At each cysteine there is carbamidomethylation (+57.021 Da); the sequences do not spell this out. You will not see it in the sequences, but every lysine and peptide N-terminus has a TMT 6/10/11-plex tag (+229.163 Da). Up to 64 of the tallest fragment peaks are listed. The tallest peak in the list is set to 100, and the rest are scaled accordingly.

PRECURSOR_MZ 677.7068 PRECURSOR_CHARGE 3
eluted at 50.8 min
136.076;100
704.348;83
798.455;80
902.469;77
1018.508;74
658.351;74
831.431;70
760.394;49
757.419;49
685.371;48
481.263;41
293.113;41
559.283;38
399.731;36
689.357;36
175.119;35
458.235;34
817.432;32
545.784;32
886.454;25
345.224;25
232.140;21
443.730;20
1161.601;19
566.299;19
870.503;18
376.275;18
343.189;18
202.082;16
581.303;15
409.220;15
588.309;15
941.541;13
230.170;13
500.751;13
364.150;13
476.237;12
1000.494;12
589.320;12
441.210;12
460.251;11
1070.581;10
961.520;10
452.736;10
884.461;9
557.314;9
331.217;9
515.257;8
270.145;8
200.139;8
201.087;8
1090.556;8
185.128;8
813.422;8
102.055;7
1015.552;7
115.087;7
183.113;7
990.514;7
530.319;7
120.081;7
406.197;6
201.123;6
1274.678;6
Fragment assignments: imm. E = 102.055, imm. Y = 136.076, y1 = 175.119, cleaved tag = 230.170, y2 = 232.140, b1 = 331.217, internal YEA = 364.150, internal LYE = 406.197, y4-NH3 = 441.210, y4 = 458.235, b3 = 557.314, y5 = 559.283, y6 = 658.351, b4 = 685.371, y7 = 757.419, b5 = 798.455, y8 = 870.503, y9 = 941.541, b6 = 961.520, y10 = 1070.581, b7 = 1090.556, b8 = 1161.601, b9 = 1274.678
Likeliest peptide: TPEQLYEALVVTPEGR
ID confidence: 0.99
PTMs: only the fixed ones
Bond coverage: 13 of 15
Measured neutral mass: 2030.099 Da
Order not shown by the fragments: P2-E3, P13-E14

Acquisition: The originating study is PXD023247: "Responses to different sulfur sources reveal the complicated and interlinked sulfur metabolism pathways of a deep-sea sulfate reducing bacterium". In terms of species, the sample is from Oceanidesulfovibrio marinus. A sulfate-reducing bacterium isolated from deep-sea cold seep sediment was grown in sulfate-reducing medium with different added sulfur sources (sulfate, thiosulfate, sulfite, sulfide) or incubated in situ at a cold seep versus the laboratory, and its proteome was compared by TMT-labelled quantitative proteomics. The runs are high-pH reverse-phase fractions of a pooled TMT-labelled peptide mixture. Sample details: run type: fraction series; strain: CS1; material: cells. Cleavage enzyme: trypsin. Recorded with HCD fragmentation (instrument: Q Exactive Plus).